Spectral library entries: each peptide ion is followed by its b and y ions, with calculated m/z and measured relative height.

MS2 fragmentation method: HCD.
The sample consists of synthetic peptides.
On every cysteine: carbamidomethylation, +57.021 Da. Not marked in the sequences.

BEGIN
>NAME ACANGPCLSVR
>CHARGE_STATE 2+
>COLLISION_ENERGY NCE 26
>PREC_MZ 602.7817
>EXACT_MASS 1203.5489
m/e,RelativeIntensity,Ion
175.119,13,y1+
232.075,100,b2+
274.187,8,y2+
303.112,31,b3+
361.219,32,y3+
366.197,8,y6++
394.708,6,y7++
417.155,10,b4+
451.729,5,y8++
474.177,9,b5+
474.303,10,y4+
487.248,3,y9++
567.263,16,y10++
634.334,5,y5+
731.387,65,y6+
788.408,80,y7+
902.451,66,y8+
973.488,93,y9+
END

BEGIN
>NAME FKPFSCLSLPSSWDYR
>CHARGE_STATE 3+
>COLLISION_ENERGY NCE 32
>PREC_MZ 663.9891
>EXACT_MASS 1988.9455
m/e,RelativeIntensity,Ion
175.119,5,y1+
276.171,8,b2+
338.182,47,y2+
384.181,1,b6++
453.209,4,y3+
455.706,35,y7++
484.239,2,b8++
512.248,1,y8++
639.289,7,y4+
676.339,2,b12++
726.321,18,y5+
767.354,4,b6+
813.353,31,y6+
880.439,4,b7+
910.405,100,y7+
967.471,12,b8+
1023.489,4,y8+
1080.555,7,b9+
1110.521,6,y9+
END

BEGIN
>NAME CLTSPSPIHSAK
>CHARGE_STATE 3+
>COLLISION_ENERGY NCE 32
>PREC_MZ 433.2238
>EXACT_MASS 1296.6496
m/e,RelativeIntensity,Ion
147.113,28,y1+
218.150,4,y2+
221.624,6,y4++
274.122,28,b2+
305.182,21,y3+
326.692,31,y6++
370.208,10,y7++
375.170,14,b3+
418.735,47,y8++
442.241,52,y4+
462.251,8,y9++
555.325,15,y5+
646.286,3,b6+
652.378,100,y6+
739.410,40,y7+
836.462,34,y8+
923.495,5,y9+
1024.542,3,y10+
END

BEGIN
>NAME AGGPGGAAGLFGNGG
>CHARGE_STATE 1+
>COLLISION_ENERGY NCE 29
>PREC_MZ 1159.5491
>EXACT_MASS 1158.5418
m/e,RelativeIntensity,Ion
283.140,24,b4+
340.162,20,b5+
397.183,39,b6+
451.194,33,y5+
468.220,74,b7+
539.257,56,b8+
596.279,40,b9+
621.299,25,y7+
692.336,44,y8+
709.363,100,b10+
763.373,15,y9+
820.395,14,y10+
856.431,68,b11+
913.453,23,b12+
974.469,68,y12+
1027.496,20,b13+
1031.490,43,y13+
1084.517,9,b14+
END

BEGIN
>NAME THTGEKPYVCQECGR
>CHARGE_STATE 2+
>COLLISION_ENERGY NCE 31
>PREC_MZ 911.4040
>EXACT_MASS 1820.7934
m/e,RelativeIntensity,Ion
175.119,2,y1+
232.140,2,y2+
239.114,60,b2+
340.162,21,b3+
392.171,7,y3+
397.183,4,b4+
521.214,3,y4+
526.226,23,b5+
584.747,3,y9++
648.795,4,y10++
649.272,6,y5+
654.321,26,b6+
741.827,2,y12++
751.373,1,b7+
792.351,28,y13++
809.303,11,y6+
860.880,10,y14++
908.371,7,y7+
914.437,2,b8+
1013.505,4,b9+
1071.435,5,y8+
1168.487,100,y9+
1173.536,2,b10+
1296.582,17,y10+
1425.625,4,y11+
1430.637,2,b12+
1482.646,16,y12+
1583.694,15,y13+
END